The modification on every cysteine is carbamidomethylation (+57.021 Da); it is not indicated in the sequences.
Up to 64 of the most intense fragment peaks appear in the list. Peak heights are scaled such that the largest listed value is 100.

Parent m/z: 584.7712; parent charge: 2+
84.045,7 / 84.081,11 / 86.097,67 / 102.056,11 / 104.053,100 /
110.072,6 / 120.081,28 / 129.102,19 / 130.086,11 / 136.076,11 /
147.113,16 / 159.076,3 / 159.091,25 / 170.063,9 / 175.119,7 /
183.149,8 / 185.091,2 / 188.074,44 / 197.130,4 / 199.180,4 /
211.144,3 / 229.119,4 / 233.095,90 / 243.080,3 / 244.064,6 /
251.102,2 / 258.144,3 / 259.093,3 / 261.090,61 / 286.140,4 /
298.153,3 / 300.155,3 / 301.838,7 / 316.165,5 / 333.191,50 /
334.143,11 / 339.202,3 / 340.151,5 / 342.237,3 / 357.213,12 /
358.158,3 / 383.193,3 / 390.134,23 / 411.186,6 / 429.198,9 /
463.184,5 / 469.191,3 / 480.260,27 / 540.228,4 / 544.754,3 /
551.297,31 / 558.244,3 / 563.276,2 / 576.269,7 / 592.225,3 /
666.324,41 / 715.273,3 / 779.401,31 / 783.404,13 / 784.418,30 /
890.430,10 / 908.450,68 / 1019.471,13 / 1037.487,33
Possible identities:
1. MEEIDAFWK, 0.99
Modifications: none; Matched intensity: 75%; Bonds covered: 8 of 8; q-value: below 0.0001; Protein match: Uncharacterized protein (SMACR_04551, A0A8S8ZME2); Position in protein: 128-136; Precursor neutral mass: 1167.528 Da; Residues the ladder does not order: none
Matched peaks: 84.045 Imm-E-18 | 84.081 Imm-K-17 | 86.097 Imm-L/I | 102.056 Imm-E | 104.053 Imm-M | 120.081 Imm-F | 129.102 y1-18 | 130.086 y1-17 | 147.113 y1 | 159.091 Imm-W | 229.119 internal ID | 233.095 a2 | 243.080 b2-18 | 259.093 internal EE | 261.090 b2 | 300.155 internal IDA | 316.165 y2-17 | 333.191 y2 | 340.151 internal EID-18 | 358.158 internal EID | 390.134 b3 | 429.198 internal EIDA | 480.260 y3 | 551.297 y4 | 666.324 y5 | 779.401 y6 | 908.450 y7 | 1037.487 y8

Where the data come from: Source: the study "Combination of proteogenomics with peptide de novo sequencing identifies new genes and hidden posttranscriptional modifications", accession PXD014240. Material from Sordaria macrospora was analysed. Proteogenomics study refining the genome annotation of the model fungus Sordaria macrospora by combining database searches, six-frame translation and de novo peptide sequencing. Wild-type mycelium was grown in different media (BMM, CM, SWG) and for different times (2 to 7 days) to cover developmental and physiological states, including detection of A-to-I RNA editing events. Sample conditions: strain: R19027 (wild type); genotype: wild type; genome: PRJNA391581; material: mycelium; time: 7 days; medium: BMM liquid medium; method: trypsin digestion, pH 8. The digesting enzyme was trypsin.